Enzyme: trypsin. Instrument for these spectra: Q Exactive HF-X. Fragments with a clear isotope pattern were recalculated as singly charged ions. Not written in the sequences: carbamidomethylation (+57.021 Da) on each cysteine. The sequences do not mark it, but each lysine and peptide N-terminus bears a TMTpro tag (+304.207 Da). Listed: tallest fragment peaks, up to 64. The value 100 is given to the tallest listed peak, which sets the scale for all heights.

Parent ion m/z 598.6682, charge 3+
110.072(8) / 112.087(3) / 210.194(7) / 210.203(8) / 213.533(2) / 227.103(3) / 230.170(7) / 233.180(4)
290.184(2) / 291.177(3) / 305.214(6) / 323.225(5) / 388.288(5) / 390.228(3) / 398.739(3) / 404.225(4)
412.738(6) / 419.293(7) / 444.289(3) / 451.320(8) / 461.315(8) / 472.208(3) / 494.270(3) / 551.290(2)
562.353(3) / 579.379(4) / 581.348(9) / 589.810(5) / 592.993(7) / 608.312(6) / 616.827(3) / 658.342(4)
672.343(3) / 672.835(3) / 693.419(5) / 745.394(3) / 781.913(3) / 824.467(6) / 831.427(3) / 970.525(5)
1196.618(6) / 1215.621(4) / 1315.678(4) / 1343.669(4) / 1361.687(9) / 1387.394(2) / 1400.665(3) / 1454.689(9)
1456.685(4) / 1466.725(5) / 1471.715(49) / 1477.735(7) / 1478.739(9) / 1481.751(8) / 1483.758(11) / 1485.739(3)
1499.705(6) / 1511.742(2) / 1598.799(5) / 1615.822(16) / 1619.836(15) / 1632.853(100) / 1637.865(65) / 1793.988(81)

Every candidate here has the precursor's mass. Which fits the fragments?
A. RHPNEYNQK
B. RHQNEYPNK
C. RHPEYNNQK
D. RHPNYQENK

Result: C, RHPEYNNQK.

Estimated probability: 99%
Fragment matches:
110.07: immonium H
112.09: immonium R-NH3
291.18: b2-NH3(2+)
305.21: intact tag
404.23: b4-NH3(2+)
412.74: b4(2+)
451.32: y1
461.32: b1
494.27: b5(2+)
551.29: b6(2+)
562.35: y2-NH3
579.38: y2
581.35: b2-NH3
589.81: y7-H2O(2+)
592.99: parent-NH3(3+)
608.31: b7(2+)
658.34: y8-H2O(2+)
672.34: b8(2+)
693.42: y3
824.47: b4
970.53: y5
1196.62: y7
1215.62: b7
1315.68: y8-H2O
1343.67: b8
1793.99: parent